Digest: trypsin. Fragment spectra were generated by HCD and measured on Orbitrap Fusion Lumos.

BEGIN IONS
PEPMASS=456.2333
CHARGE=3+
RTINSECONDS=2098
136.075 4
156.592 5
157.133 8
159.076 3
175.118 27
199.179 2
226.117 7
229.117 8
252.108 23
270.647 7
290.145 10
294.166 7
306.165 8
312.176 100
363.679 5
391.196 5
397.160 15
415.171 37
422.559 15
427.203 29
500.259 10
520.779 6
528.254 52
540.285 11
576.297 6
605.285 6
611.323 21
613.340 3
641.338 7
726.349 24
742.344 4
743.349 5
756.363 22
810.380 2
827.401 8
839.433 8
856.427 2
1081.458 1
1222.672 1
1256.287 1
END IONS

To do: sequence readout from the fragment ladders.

The precursor sits at m/z 456.2333 with charge 3+, so the neutral mass is 1365.678 Da.

y ions read from the C-terminal end; the starting point is water plus a proton (19.018):
y1 175.118: +156.100 = R
y2 312.176: +137.058 = H
y3 427.203: +115.027 = D
y4 540.285: +113.082 = L/I
y5 611.323: +71.038 = A
y6 726.349: +115.026 = D
y7 839.433: +113.084 = L/I
The whole peptide (MH+) lies 527.25 above the last y ion, matching a stretch of undetermined residues

b series (read from the N-terminus; start 1.007, a proton):
b2 252.108: +251.101 = a mass that would fit H + N
b3 415.171: +163.063 = Y
b4 528.254: +113.083 = L/I
b5 641.338: +113.084 = L/I
b6 756.363: +115.025 = D
b7 827.401: +71.038 = A

What the steps support is <251.101>YLLDALDHR; they leave the rest open. Any L could be I.

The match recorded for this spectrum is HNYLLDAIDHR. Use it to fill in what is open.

HN accounts for the 251.101 gap (calc. 251.102).
The peptide's calculated mass is 1365.679 Da.

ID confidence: very high
Peak assignments: 175.12 [y1]; 312.18 [y2]; 156.59 [y2²⁺]; 427.20 [y3]; 540.29 [y4]; 270.65 [y4²⁺]; 611.32 [y5]; 306.17 [y5²⁺]; 726.35 [y6]; 363.68 [y6²⁺]; 839.43 [y7]; 252.11 [b2]; 415.17 [b3]; 528.25 [b4]; 641.34 [b5]; 756.36 [b6]; 827.40 [b7]; 294.17 [y2-H2O]; 397.16 [b3-H2O]; 810.38 [b7-NH3]; 500.26 [a4]; 613.34 [a5]; 229.12 [internal-LD]; 391.20 [internal-NYL]; 136.08 [Y immonium]